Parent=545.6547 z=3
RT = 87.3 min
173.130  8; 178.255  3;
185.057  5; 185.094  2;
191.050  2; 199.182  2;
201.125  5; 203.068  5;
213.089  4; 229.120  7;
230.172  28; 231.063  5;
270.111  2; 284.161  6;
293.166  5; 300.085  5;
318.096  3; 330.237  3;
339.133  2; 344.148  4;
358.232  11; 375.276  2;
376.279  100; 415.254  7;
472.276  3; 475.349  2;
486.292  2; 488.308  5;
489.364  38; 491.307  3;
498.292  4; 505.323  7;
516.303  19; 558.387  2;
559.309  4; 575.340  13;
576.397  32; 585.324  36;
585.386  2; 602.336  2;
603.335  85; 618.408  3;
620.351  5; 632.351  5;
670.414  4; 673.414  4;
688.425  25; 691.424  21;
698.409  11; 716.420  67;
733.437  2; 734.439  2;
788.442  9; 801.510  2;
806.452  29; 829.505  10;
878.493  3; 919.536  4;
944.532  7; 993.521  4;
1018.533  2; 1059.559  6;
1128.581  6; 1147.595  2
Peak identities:
* 376.279 = y1
* 489.364 = y2
* 576.397 = y3
* 691.424 = y4
* 806.452 = y5
* 919.536 = y6
* 358.232 = b1
* 415.254 = b2
* 516.303 = b3
* 603.335 = b4
* 716.420 = b5
* 829.505 = b6
* 944.532 = b7
* 1059.559 = b8
* 558.387 = y3-H2O
* 673.414 = y4-H2O
* 788.442 = y5-H2O
* 602.336 = y9-NH3++
* 498.292 = b3-H2O
* 585.324 = b4-H2O
* 698.409 = b5-H2O
* 1128.581 = b9-H2O
* 330.237 = a1
* 488.308 = a3
* 575.340 = a4
* 688.425 = a5
* 801.510 = a6
* 173.130 = int SL-CO
* 185.057 = int DS-H2O
* 201.125 = int SL
* 203.068 = int DS
* 229.120 = int LD
* 231.063 = int DD
* 300.085 = int DDS-H2O
* 318.096 = int DDS
* 344.148 = int LDD
* 230.172 = cleaved tag
Rank 1: (+229.16)-QGTSLLDDSLK(+229.16)
Match confidence: 0.99
PTMs: a TMT 6/10/11-plex tag on the N-terminus and a TMT 6/10/11-plex tag on K11 | Formula: C65[13C]8H125N15[15N]2O24 | Calculated mass: 1633.9292 Da | Share of listed intensity explained: 88% | Bonds covered: 10 of 10 | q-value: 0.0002 | Species: Desulfitobacterium hafniense | Measured neutral mass: 1633.942 Da | Order not shown by the fragments: none

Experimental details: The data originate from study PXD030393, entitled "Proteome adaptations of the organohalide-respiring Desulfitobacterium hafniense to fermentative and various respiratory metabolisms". Sampled organism(s): Desulfitobacterium hafniense DCB-2. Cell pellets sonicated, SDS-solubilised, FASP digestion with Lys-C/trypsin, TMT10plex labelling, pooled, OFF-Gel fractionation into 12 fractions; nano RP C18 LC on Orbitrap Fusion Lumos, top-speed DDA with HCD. Conditions of this sample: strain: DCB-2; material: cells; extract: OFF-Gel peptide fraction; fraction: 01. The proteins had been digested by trypsin. Fragmentation by HCD; spectra measured on Orbitrap Fusion Lumos.